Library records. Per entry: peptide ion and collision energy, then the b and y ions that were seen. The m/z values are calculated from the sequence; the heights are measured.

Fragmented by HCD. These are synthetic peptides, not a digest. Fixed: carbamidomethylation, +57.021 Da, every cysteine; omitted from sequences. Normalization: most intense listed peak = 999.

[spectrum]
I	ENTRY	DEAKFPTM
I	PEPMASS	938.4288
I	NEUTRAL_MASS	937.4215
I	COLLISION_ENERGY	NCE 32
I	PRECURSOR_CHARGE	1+
#m/z (Th), Abund, ion
245.08, 342, b2
251.11, 56, y2
316.11, 240, b3
348.16, 289, y3
444.21, 209, b4
495.23, 240, y4
591.28, 999, b5
623.32, 56, y5
688.33, 35, b6
694.36, 37, y6
789.38, 27, b7

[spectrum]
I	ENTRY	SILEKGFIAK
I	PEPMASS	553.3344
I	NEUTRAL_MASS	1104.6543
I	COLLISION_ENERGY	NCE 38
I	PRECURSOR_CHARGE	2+
#m/z (Th), Abund, ion
147.11, 608, y1
201.12, 999, b2
218.15, 527, y2
314.21, 153, b3
331.23, 203, y3
332.21, 46, y6^2
396.73, 38, y7^2
443.25, 51, b4
453.28, 198, y8^2
478.30, 108, y4
535.32, 561, y5
628.37, 120, b6
663.42, 674, y6
775.43, 257, b7
792.46, 637, y7
905.55, 685, y8

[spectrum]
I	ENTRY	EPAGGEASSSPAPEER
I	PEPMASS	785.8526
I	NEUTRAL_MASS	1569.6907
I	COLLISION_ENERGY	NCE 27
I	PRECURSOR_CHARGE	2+
#m/z (Th), Abund, ion
175.12, 75, y1
304.16, 191, y2
530.26, 834, y4
672.80, 104, y14^2
698.35, 999, y6
721.33, 146, y15^2
785.38, 406, y7
872.41, 573, y8
959.44, 682, y9
1030.48, 524, y10
1041.45, 134, b12
1273.57, 176, y13
1344.60, 132, y14

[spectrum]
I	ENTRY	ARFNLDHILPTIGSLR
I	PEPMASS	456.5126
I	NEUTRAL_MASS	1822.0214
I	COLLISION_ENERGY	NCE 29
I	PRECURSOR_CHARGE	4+
#m/z (Th), Abund, ion
175.12, 73, y1
188.12, 18, y3^2
216.63, 17, y4^2
228.15, 5, b2
273.17, 21, y5^2
288.20, 60, y2
359.19, 5, b6^2
372.22, 4, y7^2
375.24, 101, y3
426.90, 27, b11^3
427.72, 426, b7^2
432.26, 999, y4
484.26, 491, b8^2
489.26, 16, b4
540.80, 576, b9^2
545.34, 158, y5
589.33, 33, b10^2
602.34, 12, b5
639.85, 107, b11^2
646.39, 21, y6
717.37, 66, b6
854.43, 96, b7
967.51, 61, b8
1080.59, 51, b9

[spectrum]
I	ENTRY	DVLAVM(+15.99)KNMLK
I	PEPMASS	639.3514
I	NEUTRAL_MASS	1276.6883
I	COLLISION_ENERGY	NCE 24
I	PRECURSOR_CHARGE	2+
#m/z (Th), Abund, ion
147.11, 281, y1
215.10, 561, b2
260.20, 137, y2
328.19, 432, b3
391.24, 43, y3
399.22, 391, b4
440.24, 71, y7^2
444.24, 82, b8^2
475.76, 351, y8^2
498.29, 105, b5
505.28, 134, y4
509.76, 46, b9^2
532.30, 999, y9^2
581.84, 255, y10^2
633.38, 118, y5
645.33, 59, b6
780.41, 317, y6
879.48, 432, y7
950.52, 597, y8
1018.51, 149, b9
1063.60, 239, y9
1131.59, 158, b10

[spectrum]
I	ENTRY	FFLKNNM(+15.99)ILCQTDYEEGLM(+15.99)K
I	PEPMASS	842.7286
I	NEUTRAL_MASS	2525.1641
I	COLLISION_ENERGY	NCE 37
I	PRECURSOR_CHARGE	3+
#m/z (Th), Abund, ion
147.11, 146, y1
294.15, 618, y2
295.14, 999, b2
382.71, 196, b6^2
407.23, 129, y3
408.23, 177, b3
456.23, 424, b7^2
464.25, 492, y4
593.30, 298, y5
650.37, 140, b5
713.35, 81, b11^2
722.34, 159, y6
764.41, 399, b6
821.39, 258, b13^2
885.40, 190, y7
911.44, 345, b7
1000.43, 125, y8
1024.53, 117, b8
1101.48, 141, y9
1137.61, 69, b9
1389.57, 36, y11

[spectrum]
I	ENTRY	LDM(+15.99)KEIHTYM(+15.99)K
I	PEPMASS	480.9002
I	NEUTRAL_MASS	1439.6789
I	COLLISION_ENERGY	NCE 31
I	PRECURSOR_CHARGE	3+
#m/z (Th), Abund, ion
147.11, 299, y1
229.12, 549, b2
294.15, 356, y2
348.16, 364, y5^2
376.15, 93, b3
404.70, 336, y6^2
442.22, 174, b7^2
457.21, 264, y3
469.23, 166, y7^2
492.74, 146, b8^2
504.25, 88, b4
533.27, 510, y8^2
558.26, 733, y4
574.28, 95, b9^2
606.79, 685, y9^2
633.29, 380, b5
647.79, 85, b10^2
664.30, 999, y10^2
695.32, 330, y5
746.38, 99, b6
808.40, 201, y6
883.43, 18, b7
937.44, 244, y7
1065.54, 117, y8

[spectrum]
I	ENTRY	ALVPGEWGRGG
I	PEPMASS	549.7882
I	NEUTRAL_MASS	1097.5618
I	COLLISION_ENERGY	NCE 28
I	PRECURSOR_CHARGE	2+
#m/z (Th), Abund, ion
133.06, 5, y2
185.13, 400, b2
284.20, 80, b3
289.16, 2, y3
346.18, 27, y4
359.67, 1, y7^2
381.25, 1, b4
408.19, 999, y8^2
457.73, 91, y9^2
532.26, 69, y5
567.31, 2, b6
661.31, 36, y6
718.33, 111, y7
815.38, 734, y8
914.45, 32, y9